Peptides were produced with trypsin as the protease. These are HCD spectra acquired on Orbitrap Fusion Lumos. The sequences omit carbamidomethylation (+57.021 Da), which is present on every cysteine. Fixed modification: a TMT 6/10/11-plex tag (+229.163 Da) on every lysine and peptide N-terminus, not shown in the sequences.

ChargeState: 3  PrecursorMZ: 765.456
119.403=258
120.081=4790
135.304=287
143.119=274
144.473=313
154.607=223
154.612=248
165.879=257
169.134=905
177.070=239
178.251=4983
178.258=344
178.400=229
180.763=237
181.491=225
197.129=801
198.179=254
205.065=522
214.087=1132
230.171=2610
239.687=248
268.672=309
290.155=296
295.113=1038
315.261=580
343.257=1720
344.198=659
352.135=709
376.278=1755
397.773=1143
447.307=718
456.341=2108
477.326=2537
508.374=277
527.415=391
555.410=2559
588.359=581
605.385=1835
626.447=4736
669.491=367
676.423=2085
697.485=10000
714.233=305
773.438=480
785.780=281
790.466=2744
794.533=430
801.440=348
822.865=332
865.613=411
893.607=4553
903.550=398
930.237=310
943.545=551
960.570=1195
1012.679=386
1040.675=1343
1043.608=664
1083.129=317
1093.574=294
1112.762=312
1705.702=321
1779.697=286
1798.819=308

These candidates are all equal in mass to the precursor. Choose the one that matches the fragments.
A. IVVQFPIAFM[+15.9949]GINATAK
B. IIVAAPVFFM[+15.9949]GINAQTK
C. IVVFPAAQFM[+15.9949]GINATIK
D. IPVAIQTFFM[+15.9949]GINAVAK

Choice B (IIVAAPVFFM[+15.9949]GINAQTK). Totals of matched b and y ions: 4 for A, 15 for B, 2 for C and 3 for D.

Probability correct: 0.99
Explained peaks:
376.28 → y1
477.33 → y2
605.39 → y3
676.42 → y4
790.47 → y5
903.55 → y6
960.57 → y7
343.26 → b1
456.34 → b2
555.41 → b3
626.45 → b4
697.49 → b5
794.53 → b6
893.61 → b7
1040.68 → b8
588.36 → y3-NH3
773.44 → y5-NH3
943.55 → y7-NH3
1043.61 → y8-CH4SO
315.26 → a1
527.42 → a3
669.49 → a5
865.61 → a7
1012.68 → a8
169.13 → int. PV-CO
177.07 → int. M[+15.9949]G-CO
197.13 → int. PV
205.07 → int. M[+15.9949]G
295.11 → int. FM[+15.9949]
344.20 → int. PVF
352.14 → int. FM[+15.9949]G
120.08 → F immonium
230.17 → tag ion